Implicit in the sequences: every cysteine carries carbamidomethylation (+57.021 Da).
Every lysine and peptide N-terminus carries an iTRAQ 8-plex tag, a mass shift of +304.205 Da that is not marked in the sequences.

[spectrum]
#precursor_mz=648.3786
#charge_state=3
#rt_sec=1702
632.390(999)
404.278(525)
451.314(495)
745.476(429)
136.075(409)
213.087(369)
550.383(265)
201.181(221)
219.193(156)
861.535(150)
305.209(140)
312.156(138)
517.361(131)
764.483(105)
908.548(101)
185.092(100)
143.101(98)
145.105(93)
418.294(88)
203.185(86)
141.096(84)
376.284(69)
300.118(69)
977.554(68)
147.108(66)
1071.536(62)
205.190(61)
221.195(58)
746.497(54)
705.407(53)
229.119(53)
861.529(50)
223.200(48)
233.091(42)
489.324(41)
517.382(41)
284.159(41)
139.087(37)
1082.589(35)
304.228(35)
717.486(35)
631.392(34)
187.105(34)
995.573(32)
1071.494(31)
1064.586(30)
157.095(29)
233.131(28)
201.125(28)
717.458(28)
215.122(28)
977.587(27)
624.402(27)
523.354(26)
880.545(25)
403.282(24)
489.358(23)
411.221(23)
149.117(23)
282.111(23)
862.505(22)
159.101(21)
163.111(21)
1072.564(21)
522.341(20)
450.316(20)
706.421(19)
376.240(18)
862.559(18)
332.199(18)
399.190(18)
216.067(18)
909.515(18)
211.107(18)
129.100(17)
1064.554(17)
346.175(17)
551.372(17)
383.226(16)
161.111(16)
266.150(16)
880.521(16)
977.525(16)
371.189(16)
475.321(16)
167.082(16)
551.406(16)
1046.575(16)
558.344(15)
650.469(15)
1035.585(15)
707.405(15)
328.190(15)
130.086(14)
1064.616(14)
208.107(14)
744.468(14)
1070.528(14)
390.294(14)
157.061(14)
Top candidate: VIDLYSSPDVVK [99%]
Bond coverage: 10 of 11
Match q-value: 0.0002
Measured neutral mass: 1942.114 Da
Order taken from the database: D9-V10
Fragment matches:
b3 632.39
b1 404.28
y1 451.31
b4 745.48
imm(Y) 136.08
int PD 213.09
y2 550.38
y5 861.54
tag ion 305.21
int PDV 312.16
b2 517.36
y4 764.48
b5 908.55
int SP 185.09
a1 376.28
int SPD 300.12
b6-H2O 977.55
int ID 229.12
b7 1082.59
b6 995.57
b7-H2O 1064.59
int SP-CO 157.10
a5 880.55
int PDVV 411.22
int SP-H2O 167.08
y7 1035.59

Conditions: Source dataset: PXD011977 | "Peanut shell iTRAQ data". The sample was sourced from Arachis hypogaea. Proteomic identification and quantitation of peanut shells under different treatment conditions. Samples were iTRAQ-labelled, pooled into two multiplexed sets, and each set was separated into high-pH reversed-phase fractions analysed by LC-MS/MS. Experimental condition: run type: fraction series; material: shell; extract: high-pH reversed-phase peptide fraction; itraq channels: mixed treatment conditions. The peptides come from proteins digested with trypsin. The spectra were recorded on TripleTOF 5600.